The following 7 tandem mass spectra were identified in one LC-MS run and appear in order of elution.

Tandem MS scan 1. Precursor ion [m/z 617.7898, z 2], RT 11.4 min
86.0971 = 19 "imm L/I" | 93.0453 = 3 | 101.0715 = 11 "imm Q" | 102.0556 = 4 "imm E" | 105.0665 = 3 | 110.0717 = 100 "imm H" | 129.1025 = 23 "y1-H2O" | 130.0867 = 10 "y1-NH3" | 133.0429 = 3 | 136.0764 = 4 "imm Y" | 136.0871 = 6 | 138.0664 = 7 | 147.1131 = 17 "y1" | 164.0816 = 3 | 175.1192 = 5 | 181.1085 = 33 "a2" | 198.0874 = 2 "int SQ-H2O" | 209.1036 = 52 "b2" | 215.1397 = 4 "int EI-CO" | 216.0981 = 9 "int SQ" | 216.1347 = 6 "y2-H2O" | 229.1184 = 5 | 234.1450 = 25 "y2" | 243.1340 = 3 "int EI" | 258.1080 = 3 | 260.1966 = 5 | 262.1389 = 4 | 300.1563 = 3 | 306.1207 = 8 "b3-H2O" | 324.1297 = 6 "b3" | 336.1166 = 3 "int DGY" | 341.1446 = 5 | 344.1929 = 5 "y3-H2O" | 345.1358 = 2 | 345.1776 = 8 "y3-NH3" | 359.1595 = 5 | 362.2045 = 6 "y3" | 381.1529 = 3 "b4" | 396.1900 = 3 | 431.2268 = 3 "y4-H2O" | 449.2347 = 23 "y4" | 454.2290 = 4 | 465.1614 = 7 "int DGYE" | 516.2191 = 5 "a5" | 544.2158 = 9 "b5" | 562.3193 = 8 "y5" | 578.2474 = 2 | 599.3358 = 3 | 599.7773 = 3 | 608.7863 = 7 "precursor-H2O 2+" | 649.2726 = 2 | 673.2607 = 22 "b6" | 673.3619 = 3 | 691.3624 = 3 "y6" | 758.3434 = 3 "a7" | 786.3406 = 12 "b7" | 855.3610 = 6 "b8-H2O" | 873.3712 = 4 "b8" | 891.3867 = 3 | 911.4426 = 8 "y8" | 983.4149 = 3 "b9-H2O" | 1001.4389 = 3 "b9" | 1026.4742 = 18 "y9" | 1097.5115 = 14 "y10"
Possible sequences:
1. HADGYEISQSK, 99%

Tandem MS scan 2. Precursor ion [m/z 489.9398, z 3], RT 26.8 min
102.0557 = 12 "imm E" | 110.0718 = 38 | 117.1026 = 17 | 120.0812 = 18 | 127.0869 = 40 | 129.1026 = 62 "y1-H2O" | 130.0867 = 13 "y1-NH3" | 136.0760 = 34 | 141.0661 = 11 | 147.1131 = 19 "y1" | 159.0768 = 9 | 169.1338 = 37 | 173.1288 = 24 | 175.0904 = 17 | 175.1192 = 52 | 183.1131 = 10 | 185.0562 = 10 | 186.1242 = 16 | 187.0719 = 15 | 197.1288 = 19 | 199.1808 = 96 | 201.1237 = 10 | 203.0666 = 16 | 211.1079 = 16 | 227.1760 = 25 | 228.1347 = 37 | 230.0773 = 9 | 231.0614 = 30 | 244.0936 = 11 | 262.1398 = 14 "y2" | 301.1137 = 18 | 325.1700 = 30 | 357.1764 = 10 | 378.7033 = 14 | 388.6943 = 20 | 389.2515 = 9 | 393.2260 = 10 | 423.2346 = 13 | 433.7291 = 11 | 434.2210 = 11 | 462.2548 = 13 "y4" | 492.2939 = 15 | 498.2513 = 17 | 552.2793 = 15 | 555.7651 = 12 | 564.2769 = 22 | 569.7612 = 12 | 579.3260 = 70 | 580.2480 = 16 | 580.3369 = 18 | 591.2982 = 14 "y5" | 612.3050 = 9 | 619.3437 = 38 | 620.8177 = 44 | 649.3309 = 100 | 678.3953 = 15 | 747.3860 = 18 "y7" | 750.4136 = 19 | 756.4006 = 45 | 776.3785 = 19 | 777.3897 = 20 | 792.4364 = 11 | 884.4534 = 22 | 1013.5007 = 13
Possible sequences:
1. IKPVEGPGVESLDK, 90%
Probable co-eluting peptide: IILNEQHETTIR/3 at m/z 489.60, with 175.1192 [y1], 227.1760 [b2], 389.2515 [y3], 619.3437 [y5], 756.4006 [y6], 884.4534 [y7], 1013.5007 [y8]

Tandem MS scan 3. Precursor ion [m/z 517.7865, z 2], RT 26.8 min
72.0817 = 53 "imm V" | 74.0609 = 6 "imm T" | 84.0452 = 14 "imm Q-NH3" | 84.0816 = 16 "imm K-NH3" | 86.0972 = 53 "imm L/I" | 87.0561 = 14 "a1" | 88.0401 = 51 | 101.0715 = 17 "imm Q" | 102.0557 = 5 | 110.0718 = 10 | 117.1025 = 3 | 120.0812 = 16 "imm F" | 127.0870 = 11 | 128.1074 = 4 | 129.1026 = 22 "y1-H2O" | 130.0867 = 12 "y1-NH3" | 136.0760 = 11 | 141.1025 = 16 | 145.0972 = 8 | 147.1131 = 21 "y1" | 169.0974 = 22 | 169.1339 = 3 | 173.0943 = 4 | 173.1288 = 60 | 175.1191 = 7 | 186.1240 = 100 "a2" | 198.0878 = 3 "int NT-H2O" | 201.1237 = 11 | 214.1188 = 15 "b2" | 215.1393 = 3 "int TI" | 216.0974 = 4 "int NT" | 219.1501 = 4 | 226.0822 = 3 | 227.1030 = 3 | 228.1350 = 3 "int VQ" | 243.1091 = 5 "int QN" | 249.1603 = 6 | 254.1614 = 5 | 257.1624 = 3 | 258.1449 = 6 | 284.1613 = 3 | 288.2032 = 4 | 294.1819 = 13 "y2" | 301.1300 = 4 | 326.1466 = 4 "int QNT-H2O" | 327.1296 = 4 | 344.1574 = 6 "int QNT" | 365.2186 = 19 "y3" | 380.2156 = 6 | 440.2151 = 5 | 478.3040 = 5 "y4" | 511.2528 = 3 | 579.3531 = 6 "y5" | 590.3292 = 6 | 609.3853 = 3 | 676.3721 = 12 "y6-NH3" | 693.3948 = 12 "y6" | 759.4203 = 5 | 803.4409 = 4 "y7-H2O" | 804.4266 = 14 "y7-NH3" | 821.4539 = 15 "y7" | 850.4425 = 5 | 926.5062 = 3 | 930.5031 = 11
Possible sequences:
1. NVQNTIAFK, 99%

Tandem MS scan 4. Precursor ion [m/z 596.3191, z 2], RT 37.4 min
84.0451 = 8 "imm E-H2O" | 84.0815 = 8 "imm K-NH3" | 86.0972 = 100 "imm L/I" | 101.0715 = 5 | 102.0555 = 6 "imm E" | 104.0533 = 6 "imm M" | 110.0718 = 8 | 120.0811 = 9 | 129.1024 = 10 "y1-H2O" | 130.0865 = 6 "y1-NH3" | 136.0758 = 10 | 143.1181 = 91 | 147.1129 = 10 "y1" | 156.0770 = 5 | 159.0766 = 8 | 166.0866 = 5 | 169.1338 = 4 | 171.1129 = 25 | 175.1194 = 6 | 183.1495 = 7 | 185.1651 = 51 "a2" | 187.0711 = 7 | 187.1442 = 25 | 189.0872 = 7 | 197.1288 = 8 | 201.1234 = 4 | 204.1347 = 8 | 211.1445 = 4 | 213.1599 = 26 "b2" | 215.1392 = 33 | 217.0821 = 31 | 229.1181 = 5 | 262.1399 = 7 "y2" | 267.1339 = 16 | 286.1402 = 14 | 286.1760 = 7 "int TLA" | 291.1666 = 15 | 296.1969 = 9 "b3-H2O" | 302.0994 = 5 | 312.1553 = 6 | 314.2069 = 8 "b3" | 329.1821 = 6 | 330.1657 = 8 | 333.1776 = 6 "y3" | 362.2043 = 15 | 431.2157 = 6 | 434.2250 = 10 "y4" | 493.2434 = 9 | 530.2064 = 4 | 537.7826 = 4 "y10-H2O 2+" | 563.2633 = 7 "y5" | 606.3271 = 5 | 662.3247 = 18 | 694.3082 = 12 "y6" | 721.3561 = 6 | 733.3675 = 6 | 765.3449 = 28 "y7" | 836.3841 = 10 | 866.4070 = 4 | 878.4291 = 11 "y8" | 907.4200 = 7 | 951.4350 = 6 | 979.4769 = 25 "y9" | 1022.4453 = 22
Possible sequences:
1. VLTLAMETADK, 99%
Probable co-eluting peptide: GIDADDLMASGK/2 at m/z 596.78, with 171.1129 [b2], 204.1347 [y2], 286.1402 [b3], 291.1666 [y3], 362.2043 [y4], 493.2434 [y5], 606.3271 [y6], 721.3561 [y7], 836.3841 [y8], 907.4200 [y9], 1022.4453 [y10]

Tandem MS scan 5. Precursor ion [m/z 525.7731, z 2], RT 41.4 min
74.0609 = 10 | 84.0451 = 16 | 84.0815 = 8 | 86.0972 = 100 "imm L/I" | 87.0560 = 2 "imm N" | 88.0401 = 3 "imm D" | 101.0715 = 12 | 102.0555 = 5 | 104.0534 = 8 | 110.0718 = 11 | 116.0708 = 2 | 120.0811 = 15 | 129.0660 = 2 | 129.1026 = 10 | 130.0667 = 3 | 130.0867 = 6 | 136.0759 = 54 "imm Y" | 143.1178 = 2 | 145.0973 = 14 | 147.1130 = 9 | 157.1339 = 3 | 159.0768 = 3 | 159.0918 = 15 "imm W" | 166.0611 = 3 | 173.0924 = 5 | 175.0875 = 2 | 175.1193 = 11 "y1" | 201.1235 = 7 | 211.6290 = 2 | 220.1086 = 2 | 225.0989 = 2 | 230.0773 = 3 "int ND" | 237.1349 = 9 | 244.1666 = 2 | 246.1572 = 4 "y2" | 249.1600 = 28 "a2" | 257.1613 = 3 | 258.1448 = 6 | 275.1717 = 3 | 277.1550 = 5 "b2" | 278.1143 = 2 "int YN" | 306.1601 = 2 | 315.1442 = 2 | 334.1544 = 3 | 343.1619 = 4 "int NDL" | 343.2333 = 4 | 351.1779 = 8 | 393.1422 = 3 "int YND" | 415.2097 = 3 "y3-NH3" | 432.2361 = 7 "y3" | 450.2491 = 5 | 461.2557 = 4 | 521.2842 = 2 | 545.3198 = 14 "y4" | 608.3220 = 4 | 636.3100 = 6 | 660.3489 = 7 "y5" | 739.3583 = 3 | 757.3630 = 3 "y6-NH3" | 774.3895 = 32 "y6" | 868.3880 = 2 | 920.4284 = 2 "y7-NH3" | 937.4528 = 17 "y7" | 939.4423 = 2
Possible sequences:
1. IYNDLWAR, 99%
Probable co-eluting peptide: VHNVADAQMFWQK/3 at m/z 525.26, with 147.1130 [y1], 237.1349 [b2], 275.1717 [y2], 351.1779 [b3], 450.2491 [b4], 521.2842 [b5], 608.3220 [y4], 636.3100 [b6], 739.3583 [y5]

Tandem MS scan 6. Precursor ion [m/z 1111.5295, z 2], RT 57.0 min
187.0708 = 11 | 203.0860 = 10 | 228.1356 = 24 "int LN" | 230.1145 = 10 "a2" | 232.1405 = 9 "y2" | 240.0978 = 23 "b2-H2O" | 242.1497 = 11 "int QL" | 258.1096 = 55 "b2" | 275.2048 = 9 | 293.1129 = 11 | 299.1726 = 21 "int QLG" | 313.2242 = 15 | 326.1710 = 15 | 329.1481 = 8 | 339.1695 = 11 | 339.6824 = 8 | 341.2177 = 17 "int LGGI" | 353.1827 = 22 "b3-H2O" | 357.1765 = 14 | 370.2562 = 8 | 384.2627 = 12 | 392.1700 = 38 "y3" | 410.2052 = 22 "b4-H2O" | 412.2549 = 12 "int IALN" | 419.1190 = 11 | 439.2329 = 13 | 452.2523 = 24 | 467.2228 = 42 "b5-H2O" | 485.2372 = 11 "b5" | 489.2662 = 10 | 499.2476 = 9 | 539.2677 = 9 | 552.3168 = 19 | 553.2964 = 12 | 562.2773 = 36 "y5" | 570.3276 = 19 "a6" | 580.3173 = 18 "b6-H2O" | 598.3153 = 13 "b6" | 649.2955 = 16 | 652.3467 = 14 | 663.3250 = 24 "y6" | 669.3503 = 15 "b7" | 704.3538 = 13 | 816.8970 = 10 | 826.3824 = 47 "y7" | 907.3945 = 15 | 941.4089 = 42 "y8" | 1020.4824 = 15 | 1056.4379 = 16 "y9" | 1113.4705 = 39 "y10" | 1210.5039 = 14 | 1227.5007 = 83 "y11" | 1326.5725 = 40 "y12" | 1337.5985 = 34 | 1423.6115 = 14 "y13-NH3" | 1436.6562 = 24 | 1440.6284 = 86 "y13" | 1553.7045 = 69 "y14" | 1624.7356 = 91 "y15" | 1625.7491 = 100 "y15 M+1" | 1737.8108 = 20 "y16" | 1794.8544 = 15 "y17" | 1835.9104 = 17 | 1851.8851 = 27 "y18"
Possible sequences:
1. EQLGGIALNVNGDDYTGIC[+57.0215]GR, 99%

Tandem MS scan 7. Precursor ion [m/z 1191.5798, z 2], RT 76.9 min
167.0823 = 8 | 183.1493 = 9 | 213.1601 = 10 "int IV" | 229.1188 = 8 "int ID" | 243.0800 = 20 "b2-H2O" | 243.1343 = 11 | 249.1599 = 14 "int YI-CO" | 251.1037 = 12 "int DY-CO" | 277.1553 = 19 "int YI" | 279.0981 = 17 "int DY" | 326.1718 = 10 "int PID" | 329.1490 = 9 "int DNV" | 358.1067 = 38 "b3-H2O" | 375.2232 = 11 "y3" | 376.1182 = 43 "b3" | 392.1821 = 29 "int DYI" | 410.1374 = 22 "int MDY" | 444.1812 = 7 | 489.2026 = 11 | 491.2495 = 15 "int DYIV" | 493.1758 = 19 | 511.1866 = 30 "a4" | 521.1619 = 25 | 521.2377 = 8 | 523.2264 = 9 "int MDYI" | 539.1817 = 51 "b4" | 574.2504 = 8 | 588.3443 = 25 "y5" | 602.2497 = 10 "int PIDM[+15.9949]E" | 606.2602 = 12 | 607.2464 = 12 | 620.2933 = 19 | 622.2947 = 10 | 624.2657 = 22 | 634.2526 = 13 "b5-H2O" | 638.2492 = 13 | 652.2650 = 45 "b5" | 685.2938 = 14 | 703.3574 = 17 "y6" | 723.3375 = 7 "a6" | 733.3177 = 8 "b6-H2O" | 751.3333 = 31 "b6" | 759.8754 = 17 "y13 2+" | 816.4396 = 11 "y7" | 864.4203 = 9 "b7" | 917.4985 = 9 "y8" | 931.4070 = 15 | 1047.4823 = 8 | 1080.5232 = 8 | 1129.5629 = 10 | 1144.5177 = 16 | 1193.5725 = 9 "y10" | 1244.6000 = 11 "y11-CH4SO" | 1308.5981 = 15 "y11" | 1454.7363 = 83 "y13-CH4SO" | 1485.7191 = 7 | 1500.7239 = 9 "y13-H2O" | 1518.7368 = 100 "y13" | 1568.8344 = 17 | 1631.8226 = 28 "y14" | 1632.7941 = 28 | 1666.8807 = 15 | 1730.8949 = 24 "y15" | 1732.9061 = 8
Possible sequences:
1. EMDYIVLPIDM[+15.9949]ETIDNVVEK, 99%

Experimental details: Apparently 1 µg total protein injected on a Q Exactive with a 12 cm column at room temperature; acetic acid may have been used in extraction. Protease used: trypsin. Fragmentation = HCD.